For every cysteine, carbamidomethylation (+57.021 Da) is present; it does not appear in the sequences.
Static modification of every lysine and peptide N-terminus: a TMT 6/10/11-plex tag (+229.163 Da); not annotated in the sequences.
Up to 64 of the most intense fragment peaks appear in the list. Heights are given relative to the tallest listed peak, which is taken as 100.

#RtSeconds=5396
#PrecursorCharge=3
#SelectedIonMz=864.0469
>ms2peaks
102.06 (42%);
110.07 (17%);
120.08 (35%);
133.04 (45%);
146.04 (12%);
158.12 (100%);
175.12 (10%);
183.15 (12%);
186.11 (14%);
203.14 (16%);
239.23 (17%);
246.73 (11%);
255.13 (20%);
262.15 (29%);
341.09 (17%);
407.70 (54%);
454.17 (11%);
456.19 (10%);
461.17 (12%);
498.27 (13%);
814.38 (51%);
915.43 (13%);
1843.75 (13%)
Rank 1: NAFAT(ph)PTISLQESCDY(ph)LDR, probability 35%; NAFAT(ph)PTISLQES(ph)CDYLDR, probability 10%
Same sequence; the site is what is uncertain.
Identified fragments (first sequence):
102.06	immonium E
120.08	immonium F
133.04	immonium C(cam)
175.12	y1+
461.17	y6++
814.38	b5+

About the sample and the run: The sample derives from Homo sapiens. The study examines tyrosine kinase signaling networks downstream of HER2 inhibition in HER2-positive breast cancer cells, using a HER2-targeting DARPin, to look for a common adaptive response program. Phosphotyrosine peptides were enriched and quantified label-free by LC-MS. Conditions of this sample: material: epithelial cells; health: HER2-positive breast cancer; extract: phosphotyrosine immunoprecipitation and IMAC phosphopeptide enrichment. The enzyme used for digestion was trypsin. Instrument: Q Exactive (fragmentation by HCD).